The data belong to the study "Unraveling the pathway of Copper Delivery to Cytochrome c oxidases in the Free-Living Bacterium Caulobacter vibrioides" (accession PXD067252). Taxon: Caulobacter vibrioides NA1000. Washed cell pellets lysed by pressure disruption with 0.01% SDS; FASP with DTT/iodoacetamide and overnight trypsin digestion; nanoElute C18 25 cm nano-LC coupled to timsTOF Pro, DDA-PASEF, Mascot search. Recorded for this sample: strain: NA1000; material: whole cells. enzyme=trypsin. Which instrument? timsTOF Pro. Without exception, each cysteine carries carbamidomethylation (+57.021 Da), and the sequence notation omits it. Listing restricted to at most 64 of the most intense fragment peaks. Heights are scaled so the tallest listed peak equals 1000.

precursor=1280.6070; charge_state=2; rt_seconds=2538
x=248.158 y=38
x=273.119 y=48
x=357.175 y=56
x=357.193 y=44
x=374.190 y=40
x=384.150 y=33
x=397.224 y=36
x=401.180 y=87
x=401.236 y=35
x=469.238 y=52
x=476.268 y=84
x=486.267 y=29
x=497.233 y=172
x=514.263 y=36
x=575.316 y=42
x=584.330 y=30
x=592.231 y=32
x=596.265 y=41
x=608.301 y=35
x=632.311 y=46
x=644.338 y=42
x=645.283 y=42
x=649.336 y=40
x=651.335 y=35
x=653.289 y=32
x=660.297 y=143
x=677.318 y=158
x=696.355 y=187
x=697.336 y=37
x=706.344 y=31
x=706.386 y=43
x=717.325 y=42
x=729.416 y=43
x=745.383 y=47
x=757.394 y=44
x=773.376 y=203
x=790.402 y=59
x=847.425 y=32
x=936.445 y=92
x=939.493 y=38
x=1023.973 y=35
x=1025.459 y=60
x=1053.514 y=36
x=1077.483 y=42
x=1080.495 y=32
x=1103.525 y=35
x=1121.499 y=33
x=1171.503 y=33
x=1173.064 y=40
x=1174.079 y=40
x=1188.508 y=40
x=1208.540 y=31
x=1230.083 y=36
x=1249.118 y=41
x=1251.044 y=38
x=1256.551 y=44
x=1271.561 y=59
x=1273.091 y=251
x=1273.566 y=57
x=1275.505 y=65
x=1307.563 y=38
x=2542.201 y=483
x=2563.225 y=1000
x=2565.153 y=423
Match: QSGQLYLGDN(deam)ETSIDELGYDITK, probability 0.90
Molecular formula: C110H170N26O44; Backbone bonds with an ion: 13 of 22; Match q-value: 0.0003; Protein match: TonB accessory protein exbD (exbD, A0A0H3C9Q8); Position in protein: 73-95; Protein's organism: Caulobacter vibrioides; Order not shown by the fragments: Q1-S2, D9-N10, E11-T12, S13-I14, D15-L17, G18-Y19, D20-I21, T22-K23
Annotation: 248.158: y2; 273.119: b3; 384.150: b4-NH3; 401.180: b4; 476.268: y4; 486.267: a5; 497.233: b5-NH3; 514.263: b5; 660.297: b6-NH3; 677.318: b6; 696.355: y6; 773.376: b7-NH3; 790.402: b7; 847.425: b8; 1023.973: y18^2; 1053.514: y9; 1077.483: b10; 1080.495: y19^2; 1173.064: y21^2; 1188.508: b11-H2O; 1307.563: b12